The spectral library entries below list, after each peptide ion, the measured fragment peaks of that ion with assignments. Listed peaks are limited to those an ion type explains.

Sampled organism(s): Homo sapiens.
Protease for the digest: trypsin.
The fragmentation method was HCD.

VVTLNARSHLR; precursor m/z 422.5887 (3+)
171.150 -- 32 (a2);
175.120 -- 7 (y1);
187.145 -- 5 (internal-TL-CO);
199.145 -- 9 (b2);
215.140 -- 1 (internal-TL);
370.221 -- 1 (y6²⁺);
416.585 -- 1 (prec-H2O³⁺);
418.731 -- 2 (y7-NH3²⁺);
427.243 -- 4 (y7²⁺);
475.273 -- 1 (y8-NH3²⁺);
483.786 -- 7 (y8²⁺);
512.297 -- 5 (y4);
525.306 -- 2 (y9-H2O²⁺);
525.800 -- 6 (y9-NH3²⁺);
534.311 -- 100 (y9²⁺);
574.839 -- 7 (y10-H2O²⁺);
583.845 -- 28 (y10²⁺);
722.412 -- 1 (y6-NH3);
836.453 -- 3 (y7-NH3)
Assignment confidence: confident, 99%

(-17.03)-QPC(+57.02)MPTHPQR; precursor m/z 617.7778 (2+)
101.071 -- 7 (Q immonium);
110.072 -- 23 (H immonium);
133.043 -- 29 (C(cam) immonium);
171.113 -- 4 (internal-PT-CO);
175.119 -- 30 (y1);
181.097 -- 8 (a2);
199.107 -- 5 (internal-PT);
209.092 -- 7 (b2);
226.118 -- 6 (internal-PQ);
264.084 -- 6 (internal-C(+57.02)M-CO);
286.153 -- 5 (y2-NH3);
292.079 -- 4 (internal-C(+57.02)M);
303.177 -- 7 (y2);
318.156 -- 4 (internal-PTH-H2O);
336.167 -- 4 (internal-PTH);
369.123 -- 100 (b3);
383.204 -- 12 (y3-NH3);
400.230 -- 53 (y3);
537.288 -- 14 (y4);
638.342 -- 10 (y5);
717.378 -- 5 (y6-H2O);
718.367 -- 9 (y6-NH3);
735.389 -- 69 (y6);
866.429 -- 6 (y7);
1026.470 -- 5 (y8)
Assignment confidence: confident, 99%

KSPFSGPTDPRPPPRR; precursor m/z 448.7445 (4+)
120.081 -- 1 (F immonium);
175.119 -- 2 (y1);
198.124 -- 1 (b2-H2O);
216.134 -- 3 (b2);
217.133 -- 2 (internal-PF-CO);
245.129 -- 2 (internal-PF);
254.160 -- 1 (internal-PR);
292.516 -- 100 (y7³⁺);
332.160 -- 2 (internal-SPF);
394.964 -- 6 (y14⁴⁺);
395.215 -- 5 (y14⁴⁺ M+1);
396.891 -- 1 (y10³⁺);
415.898 -- 2 (y11³⁺);
438.270 -- 31 (y7²⁺);
493.931 -- 2 (y13³⁺);
526.283 -- 6 (y14³⁺);
555.295 -- 2 (y15³⁺);
594.834 -- 3 (y10²⁺);
623.345 -- 2 (y11²⁺);
666.860 -- 8 (y12²⁺);
740.394 -- 6 (y13²⁺);
899.428 -- 1 (b9-H2O);
917.438 -- 21 (b9)
Assignment confidence: confident, 99%

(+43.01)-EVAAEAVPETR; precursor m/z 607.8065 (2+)
84.045 -- 13 (E-H2O immonium);
102.056 -- 23 (E immonium);
145.061 -- 23 (a1);
158.092 -- 6 (y1-NH3);
173.056 -- 99 (b1);
175.119 -- 58 (y1);
242.151 -- 14 (internal-VAA);
244.130 -- 8 (a2);
272.124 -- 100 (b2);
276.167 -- 35 (y2);
315.169 -- 4 (a3);
343.162 -- 75 (b3);
405.213 -- 4 (y3);
414.198 -- 29 (b4);
485.235 -- 8 (y4-NH3);
502.263 -- 66 (y4);
601.332 -- 18 (y5);
672.365 -- 37 (y6);
801.405 -- 29 (y7);
872.447 -- 44 (y8);
943.485 -- 23 (y9)
Assignment confidence: confident, 99%

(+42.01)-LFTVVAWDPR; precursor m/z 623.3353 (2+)
120.080 -- 22 (F immonium);
128.106 -- 23 (a1);
173.127 -- 9 (internal-TV-CO);
175.117 -- 9 (y1);
201.122 -- 11 (internal-TV);
255.143 -- 5 (y2-NH3);
272.169 -- 100 (y2);
275.173 -- 28 (a2);
303.167 -- 16 (b2);
386.201 -- 14 (b3-H2O);
404.215 -- 13 (b3);
485.275 -- 7 (b4-H2O);
573.274 -- 4 (y4);
602.354 -- 2 (b5);
644.307 -- 11 (y5);
743.375 -- 25 (y6);
842.450 -- 14 (y7);
943.494 -- 25 (y8)
Assignment confidence: confident, 99%